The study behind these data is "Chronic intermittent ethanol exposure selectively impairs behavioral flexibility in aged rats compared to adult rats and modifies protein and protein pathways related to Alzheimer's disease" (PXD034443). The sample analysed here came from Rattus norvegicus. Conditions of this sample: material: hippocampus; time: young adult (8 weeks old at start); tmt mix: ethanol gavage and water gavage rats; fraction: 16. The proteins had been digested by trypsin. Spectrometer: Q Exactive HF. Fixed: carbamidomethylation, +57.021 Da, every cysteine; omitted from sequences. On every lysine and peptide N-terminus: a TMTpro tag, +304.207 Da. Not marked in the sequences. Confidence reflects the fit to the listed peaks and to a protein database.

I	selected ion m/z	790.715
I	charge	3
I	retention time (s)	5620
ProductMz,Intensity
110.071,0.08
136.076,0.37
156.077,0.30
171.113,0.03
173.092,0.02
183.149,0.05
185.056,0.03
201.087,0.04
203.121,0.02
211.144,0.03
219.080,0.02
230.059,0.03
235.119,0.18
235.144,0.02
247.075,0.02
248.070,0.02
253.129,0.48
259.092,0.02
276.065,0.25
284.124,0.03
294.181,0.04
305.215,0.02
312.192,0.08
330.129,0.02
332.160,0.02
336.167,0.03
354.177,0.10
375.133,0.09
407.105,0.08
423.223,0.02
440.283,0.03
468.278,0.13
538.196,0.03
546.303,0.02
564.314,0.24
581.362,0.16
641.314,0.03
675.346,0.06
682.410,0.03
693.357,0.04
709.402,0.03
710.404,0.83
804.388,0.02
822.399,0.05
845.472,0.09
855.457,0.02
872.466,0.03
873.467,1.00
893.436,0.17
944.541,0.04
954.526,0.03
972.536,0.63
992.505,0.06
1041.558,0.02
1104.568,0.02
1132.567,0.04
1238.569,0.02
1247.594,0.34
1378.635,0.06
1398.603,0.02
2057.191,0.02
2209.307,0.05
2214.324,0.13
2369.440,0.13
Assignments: y1 = 156.077, y2 = 253.129, y3 = 354.177, y5 = 564.314, y6 = 693.357, y7 = 822.399, y8 = 893.436, y9 = 992.505, y11 = 1238.569, y12 = 1398.603, b1 = 468.278, b2 = 581.362, b3 = 710.404, b4 = 873.467, b5 = 972.536, b6 = 1132.567, b7 = 1247.594, b8 = 1378.635, y2-H2O = 235.119, y3-H2O = 336.167, y5-H2O = 546.303, y6-H2O = 675.346, y7-H2O = 804.388, b4-H2O = 855.457, b5-H2O = 954.526, a1 = 440.283, a3 = 682.410, a4 = 845.472, a5 = 944.541, a6 = 1104.568, int VA = 171.113, int AE-CO = 173.092, int PI-CO = 183.149, int AE = 201.087, int PI = 211.144, int DM-CO = 219.080, int DM = 247.075, int CD-CO = 248.070, int EE = 259.092, int CD = 276.065, int PIT-H2O = 294.181, int PIT = 312.192, int AEE = 330.129, int VCD = 375.133, int CDM = 407.105, int YVCD = 538.196, imm H = 110.071, imm Y = 136.076, intact tag = 305.215
Best match: YIEYVCDMVAEEPITPH
Est. probability: 99%
Elemental formula: C100[13C]7H161N21[15N]2O33S2; Calculated monoisotopic mass: 2369.1244 Da; Protein: Cyclin-G-associated kinase (Gak, P97874); Position in protein: 553-569; Taxon: Rattus norvegicus; Neutral mass: 2369.123 Da; Specificity: one end was not made by the enzyme; Residues the ladder does not order: P13-I14